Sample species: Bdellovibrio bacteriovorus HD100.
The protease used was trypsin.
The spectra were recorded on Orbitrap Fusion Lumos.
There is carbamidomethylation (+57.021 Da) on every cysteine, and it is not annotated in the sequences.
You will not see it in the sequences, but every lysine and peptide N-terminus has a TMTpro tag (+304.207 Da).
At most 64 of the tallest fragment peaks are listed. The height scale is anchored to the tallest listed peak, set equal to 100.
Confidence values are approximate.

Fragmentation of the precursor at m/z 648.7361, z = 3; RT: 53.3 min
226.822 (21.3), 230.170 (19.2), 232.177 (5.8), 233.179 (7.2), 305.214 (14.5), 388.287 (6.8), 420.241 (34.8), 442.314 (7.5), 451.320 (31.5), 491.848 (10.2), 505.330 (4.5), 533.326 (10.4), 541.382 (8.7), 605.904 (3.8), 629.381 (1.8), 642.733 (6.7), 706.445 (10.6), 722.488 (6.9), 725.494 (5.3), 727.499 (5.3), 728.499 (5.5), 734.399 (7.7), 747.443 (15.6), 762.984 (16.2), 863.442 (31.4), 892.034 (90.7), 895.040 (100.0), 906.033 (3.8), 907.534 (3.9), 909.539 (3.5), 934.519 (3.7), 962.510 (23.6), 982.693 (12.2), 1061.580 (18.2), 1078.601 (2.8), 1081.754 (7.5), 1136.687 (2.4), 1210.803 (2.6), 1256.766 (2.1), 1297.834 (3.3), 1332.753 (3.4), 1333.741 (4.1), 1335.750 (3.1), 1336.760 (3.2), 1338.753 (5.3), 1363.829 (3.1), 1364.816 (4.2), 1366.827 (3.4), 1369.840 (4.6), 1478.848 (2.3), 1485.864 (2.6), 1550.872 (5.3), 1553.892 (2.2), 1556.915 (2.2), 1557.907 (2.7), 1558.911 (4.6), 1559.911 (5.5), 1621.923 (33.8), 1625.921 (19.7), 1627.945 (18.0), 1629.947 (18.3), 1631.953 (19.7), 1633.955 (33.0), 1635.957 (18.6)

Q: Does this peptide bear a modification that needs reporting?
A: The answer is no.

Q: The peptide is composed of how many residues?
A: Its length is 9 residues.

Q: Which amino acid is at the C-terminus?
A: Lysine (K)

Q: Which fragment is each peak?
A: 451.32 y1+ +K, 442.31 y2++ +K, 982.69 y3+ +V, 491.85 y3++, 1081.75 y4+ +V, 541.38 y4++, 1210.80 y5+ +E, 605.90 y5++, 1297.83 y6+ +S, 706.45 y7++ +N, 762.98 y8++ +L, 420.24 b1+ +D, 533.33 b2+ +L, 734.40 b4+ +NS, 863.44 b5+ +E, 962.51 b6+ +V, 1061.58 b7+ +V, 747.44 b8++ +K, 505.33 a2+, 934.52 a6+, 642.73 precursor-H2O+++, 305.21 whole tag

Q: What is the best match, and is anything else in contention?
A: DLNSEVVKK (confidence 0.99)

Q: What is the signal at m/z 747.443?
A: Ion b8++ is the peak at m/z 747.443: the first 8 residues (DLNSEVVK), charge 2+.

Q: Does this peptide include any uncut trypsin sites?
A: Count: 1. Location: after K8.